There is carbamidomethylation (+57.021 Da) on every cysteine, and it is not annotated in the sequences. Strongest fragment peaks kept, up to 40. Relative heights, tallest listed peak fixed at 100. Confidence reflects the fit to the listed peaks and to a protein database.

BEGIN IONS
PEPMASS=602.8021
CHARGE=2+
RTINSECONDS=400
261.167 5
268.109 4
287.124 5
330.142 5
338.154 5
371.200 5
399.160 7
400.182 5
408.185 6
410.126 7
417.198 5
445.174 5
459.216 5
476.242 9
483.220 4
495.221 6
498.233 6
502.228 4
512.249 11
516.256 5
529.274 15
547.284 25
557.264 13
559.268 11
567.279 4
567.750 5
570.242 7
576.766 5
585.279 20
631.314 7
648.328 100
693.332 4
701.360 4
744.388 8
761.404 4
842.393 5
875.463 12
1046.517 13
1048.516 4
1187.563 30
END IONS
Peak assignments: 476.24: y4, 547.28: y5, 648.33: y6, 761.40: y7, 875.46: y8, 1046.52: y10, 567.28: y11++, 330.14: b4, 557.26: b6, 459.22: y4-NH3, 529.27: y5-H2O, 631.31: y6-NH3, 744.39: y7-NH3
Rank 1: ASGNNITANTNK (99%)
Calculated mass: 1203.5844 Da
Explained intensity: 54%
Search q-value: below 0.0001
Source protein: Peptidase family M1 possible nickel uptake system protein (Fjoh_2281, A5FHK8)
Location: 134-145
Taxon: Flavobacterium johnsoniae
Stretches of unproven order: G3-N4, N9-K12

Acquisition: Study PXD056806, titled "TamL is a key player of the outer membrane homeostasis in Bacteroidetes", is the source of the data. Biological source: Flavobacterium johnsoniae. Conditions of this sample: medium: CYE medium. The protein sample was treated with trypsin for digestion. Instrument used: timsTOF Pro.